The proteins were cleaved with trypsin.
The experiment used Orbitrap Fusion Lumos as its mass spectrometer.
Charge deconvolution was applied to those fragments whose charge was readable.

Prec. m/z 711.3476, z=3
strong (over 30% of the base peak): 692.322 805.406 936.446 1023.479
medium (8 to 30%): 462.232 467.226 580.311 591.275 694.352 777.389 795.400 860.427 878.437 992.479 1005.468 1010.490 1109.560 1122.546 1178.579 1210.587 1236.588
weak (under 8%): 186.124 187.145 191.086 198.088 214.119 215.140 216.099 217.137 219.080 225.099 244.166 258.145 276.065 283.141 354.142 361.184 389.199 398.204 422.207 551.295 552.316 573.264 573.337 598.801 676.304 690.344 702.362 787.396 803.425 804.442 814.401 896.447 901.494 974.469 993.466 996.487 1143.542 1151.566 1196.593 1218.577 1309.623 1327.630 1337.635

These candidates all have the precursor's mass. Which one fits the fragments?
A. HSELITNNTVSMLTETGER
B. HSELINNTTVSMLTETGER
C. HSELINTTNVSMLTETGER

Pick C, HSELINTTNVSMLTETGER.

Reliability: confident, 99%
Labelled peaks: 186.124 NV-CO internal | 187.145 LT-CO internal | 191.086 SM-CO internal | 198.088 NT-H2O internal | 214.119 NV internal | 215.140 LT internal | 216.099 NT internal | 219.080 SM internal | 225.099 b2 | 354.142 b3 | 361.184 y3 | 389.199 b7-H2O²⁺ | 398.204 b7²⁺ | 462.232 y4 | 467.226 b4 | 552.316 a5 | 573.264 y5-H2O | 580.311 b5 | 591.275 y5 | 598.801 b11²⁺ | 692.322 y6 | 694.352 b6 | 777.389 b7-H2O | 787.396 y7-H2O | 795.400 b7 | 805.406 y7 | 878.437 b8-H2O | 896.447 b8 | 936.446 y8 | 992.479 b9-H2O | 993.466 b9-NH3 | 1005.468 y9-H2O | 1010.490 b9 | 1023.479 y9 | 1109.560 b10 | 1122.546 y10 | 1178.579 b11-H2O | 1196.593 b11 | 1218.577 y11-H2O | 1236.588 y11 | 1309.623 b12-H2O | 1327.630 b12 | 1337.635 y12